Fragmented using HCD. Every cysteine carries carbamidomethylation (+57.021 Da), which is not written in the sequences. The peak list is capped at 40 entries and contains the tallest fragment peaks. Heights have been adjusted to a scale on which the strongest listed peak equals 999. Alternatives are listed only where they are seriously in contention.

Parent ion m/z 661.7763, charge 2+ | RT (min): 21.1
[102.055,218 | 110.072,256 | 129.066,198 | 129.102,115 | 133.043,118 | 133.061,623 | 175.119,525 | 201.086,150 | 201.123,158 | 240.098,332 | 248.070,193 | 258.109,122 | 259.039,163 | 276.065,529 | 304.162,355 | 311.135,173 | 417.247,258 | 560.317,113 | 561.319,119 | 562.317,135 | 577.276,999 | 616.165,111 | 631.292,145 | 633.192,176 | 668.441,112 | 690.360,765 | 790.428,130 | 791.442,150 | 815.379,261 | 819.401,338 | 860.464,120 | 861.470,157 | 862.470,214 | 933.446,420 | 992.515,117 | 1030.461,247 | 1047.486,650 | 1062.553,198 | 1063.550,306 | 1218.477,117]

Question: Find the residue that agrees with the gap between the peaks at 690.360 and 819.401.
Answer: Measured gap 129.041 versus residue mass 129.043: a match to glutamate (E).

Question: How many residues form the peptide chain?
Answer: Number of residues: 10.

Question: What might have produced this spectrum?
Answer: DCNNEICIER 99%

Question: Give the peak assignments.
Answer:
- y1+, 175.119
- y2+, 304.162
- y3+, 417.247
- y4+, 577.276
- y5+, 690.360
- y6+, 819.401
- y7+, 933.446
- y8+, 1047.486
- b2+, 276.065
- b5+, 633.192
- y8-NH3+, 1030.461
- b5-NH3+, 616.165
- a2+, 248.070
- imm(E), 102.055
- imm(C(cam)), 133.043

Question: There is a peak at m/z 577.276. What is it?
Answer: The peak at m/z 577.276 is assigned to y4+, which represents the last 4 residues (CIER), charge 1+.